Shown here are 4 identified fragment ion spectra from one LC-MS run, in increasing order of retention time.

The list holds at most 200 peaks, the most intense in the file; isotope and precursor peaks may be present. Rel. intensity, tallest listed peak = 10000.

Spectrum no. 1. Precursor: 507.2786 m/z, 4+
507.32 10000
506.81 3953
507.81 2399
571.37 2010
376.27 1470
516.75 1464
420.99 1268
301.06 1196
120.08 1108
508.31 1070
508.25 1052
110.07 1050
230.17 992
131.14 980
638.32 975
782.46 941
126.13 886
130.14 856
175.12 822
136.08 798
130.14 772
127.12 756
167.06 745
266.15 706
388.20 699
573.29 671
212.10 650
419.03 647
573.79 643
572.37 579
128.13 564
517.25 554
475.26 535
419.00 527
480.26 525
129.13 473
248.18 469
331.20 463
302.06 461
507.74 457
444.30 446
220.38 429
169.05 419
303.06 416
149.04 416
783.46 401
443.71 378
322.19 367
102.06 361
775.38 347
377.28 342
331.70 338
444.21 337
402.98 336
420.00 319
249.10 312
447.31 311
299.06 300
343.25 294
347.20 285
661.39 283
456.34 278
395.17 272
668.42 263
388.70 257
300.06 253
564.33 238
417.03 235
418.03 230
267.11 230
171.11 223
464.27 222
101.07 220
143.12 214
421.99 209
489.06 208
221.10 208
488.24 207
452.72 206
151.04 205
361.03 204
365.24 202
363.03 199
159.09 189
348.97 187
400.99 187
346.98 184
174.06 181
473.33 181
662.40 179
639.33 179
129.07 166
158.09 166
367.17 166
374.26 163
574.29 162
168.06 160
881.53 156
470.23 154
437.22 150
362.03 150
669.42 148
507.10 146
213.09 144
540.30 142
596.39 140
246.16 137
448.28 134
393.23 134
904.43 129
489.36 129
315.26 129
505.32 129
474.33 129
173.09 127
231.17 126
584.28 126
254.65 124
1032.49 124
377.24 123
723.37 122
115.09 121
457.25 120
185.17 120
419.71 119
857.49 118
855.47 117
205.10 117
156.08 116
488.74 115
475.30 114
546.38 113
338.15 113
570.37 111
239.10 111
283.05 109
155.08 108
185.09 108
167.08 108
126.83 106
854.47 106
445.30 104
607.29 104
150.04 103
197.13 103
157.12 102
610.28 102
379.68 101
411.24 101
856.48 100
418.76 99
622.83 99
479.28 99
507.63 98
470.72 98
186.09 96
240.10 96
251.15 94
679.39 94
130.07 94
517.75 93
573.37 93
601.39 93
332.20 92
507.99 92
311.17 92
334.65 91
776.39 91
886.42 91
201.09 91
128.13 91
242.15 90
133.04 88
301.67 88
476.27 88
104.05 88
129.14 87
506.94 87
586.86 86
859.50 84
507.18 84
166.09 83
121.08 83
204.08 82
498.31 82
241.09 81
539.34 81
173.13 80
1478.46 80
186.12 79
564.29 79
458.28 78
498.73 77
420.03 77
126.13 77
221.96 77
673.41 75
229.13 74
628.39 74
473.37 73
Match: [TMT6plex]-ILDPNVLGAEHYQTAR - very strong
Fragment annotation: 175.12 is y1+ | 246.16 is y2+ | 347.20 is y3+ | 475.26 is y4+ | 638.32 is y5+ | 775.38 is y6+ | 388.20 is y6++ | 904.43 is y7+ | 452.72 is y7++ | 488.24 is y8++ | 1032.49 is y9+ | 516.75 is y9++ | 573.29 is y10++ | 622.83 is y11++ | 343.25 is b1+ | 456.34 is b2+ | 571.37 is b3+ | 668.42 is b4+ | 782.46 is b5+ | 881.53 is b6+ | 158.09 is y1-NH3+ | 229.13 is y2-NH3+ | 457.25 is y4-H2O+ | 379.68 is y6-NH3++ | 886.42 is y7-H2O+ | 443.71 is y7-H2O++ | 564.29 is y10-H2O++ | 315.26 is a1+ | 242.15 is internal LGA | 311.17 is internal PNV | 338.15 is internal AEH | 395.17 is internal GAEH | 101.07 is imm Q | 102.06 is imm E | 110.07 is imm H | 136.08 is imm Y | 230.17 is whole tag | 126.13 is reporter | 126.13 is reporter | 127.12 is reporter | 128.13 is reporter | 128.13 is reporter | 129.13 is reporter | 129.14 is reporter | 130.14 is reporter | 130.14 is reporter | 131.14 is reporter | 231.17 is whole tag isotope | 388.70 is y6++ isotope | 444.21 is y7-H2O++ isotope | 476.27 is y4+ isotope | 488.74 is y8++ isotope | 517.25 is y9++ isotope | 517.75 is y9++ 2nd isotope | 572.37 is b3+ isotope | 573.37 is b3+ 2nd isotope | 573.79 is y10++ isotope | 574.29 is y10++ 2nd isotope | 639.33 is y5+ isotope | 669.42 is b4+ isotope | 776.39 is y6+ isotope | 783.46 is b5+ isotope

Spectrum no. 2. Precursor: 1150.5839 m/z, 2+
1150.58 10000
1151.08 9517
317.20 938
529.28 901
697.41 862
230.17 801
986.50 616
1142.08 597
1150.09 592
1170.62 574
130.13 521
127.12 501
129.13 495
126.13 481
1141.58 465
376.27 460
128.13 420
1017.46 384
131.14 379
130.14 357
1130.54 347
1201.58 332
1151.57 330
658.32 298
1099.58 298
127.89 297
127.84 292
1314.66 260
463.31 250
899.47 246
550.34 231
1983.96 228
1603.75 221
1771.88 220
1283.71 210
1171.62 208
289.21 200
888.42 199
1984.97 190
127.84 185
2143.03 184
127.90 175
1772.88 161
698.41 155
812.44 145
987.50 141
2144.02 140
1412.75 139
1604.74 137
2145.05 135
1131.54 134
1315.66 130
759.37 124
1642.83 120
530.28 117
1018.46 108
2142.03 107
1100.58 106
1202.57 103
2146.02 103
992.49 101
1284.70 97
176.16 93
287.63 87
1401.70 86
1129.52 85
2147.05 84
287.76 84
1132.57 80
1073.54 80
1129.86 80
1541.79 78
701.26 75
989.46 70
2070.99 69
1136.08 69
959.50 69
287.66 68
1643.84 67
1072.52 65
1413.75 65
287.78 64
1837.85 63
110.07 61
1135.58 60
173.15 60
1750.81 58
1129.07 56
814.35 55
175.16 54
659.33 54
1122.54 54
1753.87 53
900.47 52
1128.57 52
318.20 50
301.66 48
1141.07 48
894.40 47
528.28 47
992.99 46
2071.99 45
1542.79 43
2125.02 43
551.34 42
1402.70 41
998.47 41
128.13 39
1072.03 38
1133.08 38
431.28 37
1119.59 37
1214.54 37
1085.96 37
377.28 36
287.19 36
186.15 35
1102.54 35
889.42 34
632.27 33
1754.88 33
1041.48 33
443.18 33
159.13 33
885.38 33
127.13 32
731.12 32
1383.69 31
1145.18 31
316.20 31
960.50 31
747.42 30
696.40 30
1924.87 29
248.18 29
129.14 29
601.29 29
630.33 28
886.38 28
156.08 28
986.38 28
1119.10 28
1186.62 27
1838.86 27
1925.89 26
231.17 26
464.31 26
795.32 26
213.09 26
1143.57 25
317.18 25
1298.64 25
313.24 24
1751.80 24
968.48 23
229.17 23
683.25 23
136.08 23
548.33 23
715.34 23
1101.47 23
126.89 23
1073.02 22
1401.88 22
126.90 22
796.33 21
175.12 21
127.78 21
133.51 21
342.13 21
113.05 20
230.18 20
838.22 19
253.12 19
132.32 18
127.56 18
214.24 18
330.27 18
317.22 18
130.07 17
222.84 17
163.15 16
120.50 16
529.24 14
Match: [TMT6plex]-SPDETEEIALSSDFSSK[TMT6plex] - very strong
Fragment annotation: 376.27 is y1+ | 463.31 is y2+ | 550.34 is y3+ | 697.41 is y4+ | 812.44 is y5+ | 899.47 is y6+ | 986.50 is y7+ | 1099.58 is y8+ | 1170.62 is y9+ | 1283.71 is y10+ | 1412.75 is y11+ | 1541.79 is y12+ | 1642.83 is y13+ | 1771.88 is y14+ | 1983.96 is y16+ | 992.49 is y16++ | 317.20 is b1+ | 529.28 is b3+ | 658.32 is b4+ | 759.37 is b5+ | 888.42 is b6+ | 1017.46 is b7+ | 1130.54 is b8+ | 1201.58 is b9+ | 1314.66 is b10+ | 1401.70 is b11+ | 1603.75 is b13+ | 1750.81 is b14+ | 1837.85 is b15+ | 1924.87 is b16+ | 968.48 is y7-H2O+ | 1753.87 is y14-H2O+ | 1383.69 is b11-H2O+ | 289.21 is a1+ | 630.33 is a4+ | 989.46 is a7+ | 1102.54 is a8+ | 1141.58 is parent-H2O++ | 1150.58 is parent++ | 213.09 is internal PD | 342.13 is internal PDE | 443.18 is internal PDET | 701.26 is internal PDETEE | 230.17 is whole tag | 126.13 is reporter | 127.12 is reporter | 127.13 is reporter | 128.13 is reporter | 128.13 is reporter | 129.13 is reporter | 129.14 is reporter | 130.13 is reporter | 130.14 is reporter | 131.14 is reporter | 231.17 is whole tag isotope | 318.20 is b1+ isotope | 377.28 is y1+ isotope | 464.31 is y2+ isotope | 530.28 is b3+ isotope | 551.34 is y3+ isotope | 659.33 is b4+ isotope | 698.41 is y4+ isotope | 889.42 is b6+ isotope | 900.47 is y6+ isotope | 987.50 is y7+ isotope | 992.99 is y16++ isotope | 1018.46 is b7+ isotope | 1100.58 is y8+ isotope | 1131.54 is b8+ isotope | 1142.08 is parent-H2O++ isotope | 1151.08 is parent++ isotope | 1151.57 is parent++ 2nd isotope | 1171.62 is y9+ isotope | 1202.57 is b9+ isotope | 1315.66 is b10+ isotope | 1402.70 is b11+ isotope | 1413.75 is y11+ isotope | 1542.79 is y12+ isotope | 1604.74 is b13+ isotope | 1643.84 is y13+ isotope | 1754.88 is y14-H2O+ isotope | 1772.88 is y14+ isotope | 1838.86 is b15+ isotope | 1984.97 is y16+ isotope

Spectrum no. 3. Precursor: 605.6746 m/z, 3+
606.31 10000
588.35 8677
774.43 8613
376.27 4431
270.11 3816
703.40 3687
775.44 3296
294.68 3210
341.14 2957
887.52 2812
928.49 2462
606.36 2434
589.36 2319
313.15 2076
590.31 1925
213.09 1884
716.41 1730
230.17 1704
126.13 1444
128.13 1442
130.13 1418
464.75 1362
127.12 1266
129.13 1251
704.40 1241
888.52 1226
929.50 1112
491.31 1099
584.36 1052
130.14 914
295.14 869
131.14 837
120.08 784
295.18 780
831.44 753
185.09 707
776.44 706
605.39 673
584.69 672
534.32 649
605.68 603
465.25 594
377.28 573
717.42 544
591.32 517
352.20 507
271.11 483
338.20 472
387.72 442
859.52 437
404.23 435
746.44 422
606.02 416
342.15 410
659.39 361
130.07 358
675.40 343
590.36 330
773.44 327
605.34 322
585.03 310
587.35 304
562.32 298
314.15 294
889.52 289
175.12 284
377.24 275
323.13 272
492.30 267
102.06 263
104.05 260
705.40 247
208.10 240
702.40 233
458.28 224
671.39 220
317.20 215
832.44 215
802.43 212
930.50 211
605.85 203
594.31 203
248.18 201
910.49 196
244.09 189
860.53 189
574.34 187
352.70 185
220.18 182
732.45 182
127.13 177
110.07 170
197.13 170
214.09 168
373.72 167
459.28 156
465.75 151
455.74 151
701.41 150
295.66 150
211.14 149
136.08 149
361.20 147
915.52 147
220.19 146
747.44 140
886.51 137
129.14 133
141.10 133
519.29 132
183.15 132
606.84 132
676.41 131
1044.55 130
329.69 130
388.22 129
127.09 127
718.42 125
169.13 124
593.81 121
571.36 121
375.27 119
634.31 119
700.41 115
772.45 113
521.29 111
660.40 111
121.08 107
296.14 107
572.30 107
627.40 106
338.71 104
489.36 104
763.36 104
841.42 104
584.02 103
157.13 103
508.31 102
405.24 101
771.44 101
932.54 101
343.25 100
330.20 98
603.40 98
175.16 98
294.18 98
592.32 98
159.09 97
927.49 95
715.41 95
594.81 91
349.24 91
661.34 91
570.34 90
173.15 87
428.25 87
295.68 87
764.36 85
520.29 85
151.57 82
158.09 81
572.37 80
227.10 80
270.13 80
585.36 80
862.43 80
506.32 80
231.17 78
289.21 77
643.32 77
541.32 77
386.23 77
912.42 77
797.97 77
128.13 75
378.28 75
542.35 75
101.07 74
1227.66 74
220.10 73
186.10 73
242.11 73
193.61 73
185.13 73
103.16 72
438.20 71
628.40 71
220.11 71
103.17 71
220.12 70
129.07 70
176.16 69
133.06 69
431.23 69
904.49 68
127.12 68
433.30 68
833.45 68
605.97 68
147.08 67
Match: [TMT6plex]-SSWLAIPDGAPDK[TMT6plex] - very strong
Fragment annotation: 376.27 is y1+ | 491.31 is y2+ | 588.35 is y3+ | 294.68 is y3++ | 659.39 is y4+ | 330.20 is y4++ | 716.41 is y5+ | 831.44 is y6+ | 928.49 is y7+ | 464.75 is y7++ | 521.29 is y8++ | 317.20 is b1+ | 404.23 is b2+ | 590.31 is b3+ | 703.40 is b4+ | 774.43 is b5+ | 887.52 is b6+ | 1227.66 is b10+ | 570.34 is y3-H2O+ | 910.49 is y7-H2O+ | 455.74 is y7-H2O++ | 386.23 is b2-H2O+ | 572.30 is b3-H2O+ | 289.21 is a1+ | 562.32 is a3+ | 675.40 is a4+ | 746.44 is a5+ | 859.52 is a6+ | 101.07 is internal GA-CO | 129.07 is internal GA | 157.13 is internal LA-CO | 183.15 is internal IP-CO | 185.09 is internal PD-CO | 185.13 is internal LA | 211.14 is internal IP | 213.09 is internal PD | 244.09 is internal DGA | 270.11 is internal PDG | 341.14 is internal PDGA | 438.20 is internal PDGAP | 159.09 is imm W | 230.17 is whole tag | 126.13 is reporter | 127.12 is reporter | 127.12 is reporter | 127.13 is reporter | 128.13 is reporter | 128.13 is reporter | 129.13 is reporter | 129.14 is reporter | 130.13 is reporter | 130.14 is reporter | 131.14 is reporter | 186.10 is internal PD-CO isotope | 214.09 is internal PD isotope | 231.17 is whole tag isotope | 271.11 is internal PDG isotope | 295.18 is y3++ isotope | 295.68 is y3++ 2nd isotope | 342.15 is internal PDGA isotope | 377.28 is y1+ isotope | 378.28 is y1+ 2nd isotope | 405.24 is b2+ isotope | 465.25 is y7++ isotope | 465.75 is y7++ 2nd isotope | 589.36 is y3+ isotope | 590.36 is y3+ 2nd isotope | 591.32 is b3+ isotope | 592.32 is b3+ 2nd isotope | 660.40 is y4+ isotope | 676.41 is a4+ isotope | 704.40 is b4+ isotope | 705.40 is b4+ 2nd isotope | 717.42 is y5+ isotope | 718.42 is y5+ 2nd isotope | 747.44 is a5+ isotope | 775.44 is b5+ isotope | 776.44 is b5+ 2nd isotope | 832.44 is y6+ isotope | 833.45 is y6+ 2nd isotope | 860.53 is a6+ isotope | 888.52 is b6+ isotope | 889.52 is b6+ 2nd isotope | 929.50 is y7+ isotope | 930.50 is y7+ 2nd isotope

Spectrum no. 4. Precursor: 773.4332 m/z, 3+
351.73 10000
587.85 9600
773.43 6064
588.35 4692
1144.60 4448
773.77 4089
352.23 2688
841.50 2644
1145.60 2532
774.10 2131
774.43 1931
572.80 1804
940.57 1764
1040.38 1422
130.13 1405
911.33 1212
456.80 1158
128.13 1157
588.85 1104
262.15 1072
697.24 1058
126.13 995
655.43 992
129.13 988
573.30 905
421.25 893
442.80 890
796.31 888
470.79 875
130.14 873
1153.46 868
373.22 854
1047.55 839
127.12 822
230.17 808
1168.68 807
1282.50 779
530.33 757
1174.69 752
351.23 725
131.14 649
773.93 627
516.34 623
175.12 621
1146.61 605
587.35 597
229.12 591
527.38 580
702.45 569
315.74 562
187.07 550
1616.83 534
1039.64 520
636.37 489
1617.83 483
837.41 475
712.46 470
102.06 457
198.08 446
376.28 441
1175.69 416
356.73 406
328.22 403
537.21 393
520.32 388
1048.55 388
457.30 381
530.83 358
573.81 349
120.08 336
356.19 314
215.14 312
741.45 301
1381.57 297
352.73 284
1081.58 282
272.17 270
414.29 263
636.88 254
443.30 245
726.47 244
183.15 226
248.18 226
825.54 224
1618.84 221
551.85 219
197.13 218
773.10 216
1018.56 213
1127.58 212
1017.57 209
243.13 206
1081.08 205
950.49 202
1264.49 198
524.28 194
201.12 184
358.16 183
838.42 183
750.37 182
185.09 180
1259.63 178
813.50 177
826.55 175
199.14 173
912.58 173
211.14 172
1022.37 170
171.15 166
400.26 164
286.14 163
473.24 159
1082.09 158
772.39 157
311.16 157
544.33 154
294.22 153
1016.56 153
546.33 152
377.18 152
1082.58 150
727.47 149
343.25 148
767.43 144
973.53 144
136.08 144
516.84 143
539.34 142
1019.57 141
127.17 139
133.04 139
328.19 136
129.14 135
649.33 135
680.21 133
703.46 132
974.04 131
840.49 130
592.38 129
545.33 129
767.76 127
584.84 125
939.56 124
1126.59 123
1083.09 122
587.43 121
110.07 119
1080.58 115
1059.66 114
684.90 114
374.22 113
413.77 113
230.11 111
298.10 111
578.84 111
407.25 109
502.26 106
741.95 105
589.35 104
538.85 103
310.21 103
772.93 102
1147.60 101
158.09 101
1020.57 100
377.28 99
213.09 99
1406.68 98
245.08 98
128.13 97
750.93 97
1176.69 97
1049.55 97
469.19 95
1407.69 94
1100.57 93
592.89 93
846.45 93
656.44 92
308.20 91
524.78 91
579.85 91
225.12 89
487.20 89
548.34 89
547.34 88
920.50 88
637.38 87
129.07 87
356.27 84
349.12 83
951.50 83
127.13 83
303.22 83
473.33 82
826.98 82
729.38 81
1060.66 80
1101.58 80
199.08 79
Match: [TMT6plex]-K[TMT6plex]DPLFDPPISTFEPTR - very strong
Fragment annotation: 175.12 is y1+ | 373.22 is y3+ | 502.26 is y4+ | 649.33 is y5+ | 750.37 is y6+ | 837.41 is y7+ | 950.49 is y8+ | 1047.55 is y9+ | 524.28 is y9++ | 1144.60 is y10+ | 572.80 is y10++ | 1259.63 is y11+ | 1616.83 is y14+ | 587.43 is b1+ | 294.22 is b1++ | 702.45 is b2+ | 351.73 is b2++ | 400.26 is b3++ | 456.80 is b4++ | 1059.66 is b5+ | 530.33 is b5++ | 1174.69 is b6+ | 587.85 is b6++ | 636.37 is b7++ | 684.90 is b8++ | 973.53 is b13++ | 158.09 is y1-NH3+ | 356.19 is y3-NH3+ | 1126.59 is y10-H2O+ | 1127.58 is y10-NH3+ | 578.84 is b6-H2O++ | 767.43 is parent-H2O+++ | 773.43 is parent+++ | 183.15 is internal PL-CO | 185.09 is internal DP-CO | 201.12 is internal IS | 211.14 is internal PL | 213.09 is internal DP | 308.20 is internal PPI | 473.24 is internal DPLF | 102.06 is imm E | 120.08 is imm F | 230.17 is whole tag | 126.13 is reporter | 127.12 is reporter | 127.13 is reporter | 128.13 is reporter | 128.13 is reporter | 129.13 is reporter | 129.14 is reporter | 130.13 is reporter | 130.14 is reporter | 131.14 is reporter | 352.23 is b2++ isotope | 352.73 is b2++ 2nd isotope | 374.22 is y3+ isotope | 457.30 is b4++ isotope | 524.78 is y9++ isotope | 530.83 is b5++ isotope | 573.30 is y10++ isotope | 573.81 is y10++ 2nd isotope | 588.35 is b6++ isotope | 588.85 is b6++ 2nd isotope | 589.35 is b6++ 3rd isotope | 636.88 is b7++ isotope | 637.38 is b7++ 2nd isotope | 703.46 is b2+ isotope | 767.76 is parent-H2O+++ isotope | 773.77 is parent+++ isotope | 774.10 is parent+++ 2nd isotope | 774.43 is parent+++ 3rd isotope | 838.42 is y7+ isotope | 951.50 is y8+ isotope | 974.04 is b13++ isotope | 1048.55 is y9+ isotope | 1049.55 is y9+ 2nd isotope | 1060.66 is b5+ isotope | 1145.60 is y10+ isotope | 1146.61 is y10+ 2nd isotope | 1147.60 is y10+ 3rd isotope | 1175.69 is b6+ isotope | 1176.69 is b6+ 2nd isotope | 1617.83 is y14+ isotope | 1618.84 is y14+ 2nd isotope
Probable co-eluting peptide: [TMT6plex]-LALQGEVVEIEDVC[Carbamidomethyl]C[Carbamidomethyl]DSR, 3+, precursor 774.38. Ions: 262.15 is y2+ | 377.18 is y3+ | 414.29 is b2+ | 527.38 is b3+ | 537.21 is y4+ | 655.43 is b4+ | 697.24 is y5+ | 712.46 is b5+ | 796.31 is y6+ | 841.50 is b6+ | 911.33 is y7+ | 940.57 is b7+ | 1039.64 is b8+ | 1040.38 is y8+ | 1153.46 is y9+ | 1168.68 is b9+ | 1282.50 is y10+ | 1381.57 is y11+

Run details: Species of origin: Oceanidesulfovibrio marinus. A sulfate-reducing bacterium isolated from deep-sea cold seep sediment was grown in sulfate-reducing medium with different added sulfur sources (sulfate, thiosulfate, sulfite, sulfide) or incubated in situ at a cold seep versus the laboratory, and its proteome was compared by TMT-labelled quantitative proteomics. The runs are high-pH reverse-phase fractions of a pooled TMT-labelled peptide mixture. Sample details: run type: fraction series; strain: CS1; material: cells. The proteins had been digested by trypsin. Instrument: Q Exactive Plus, HCD.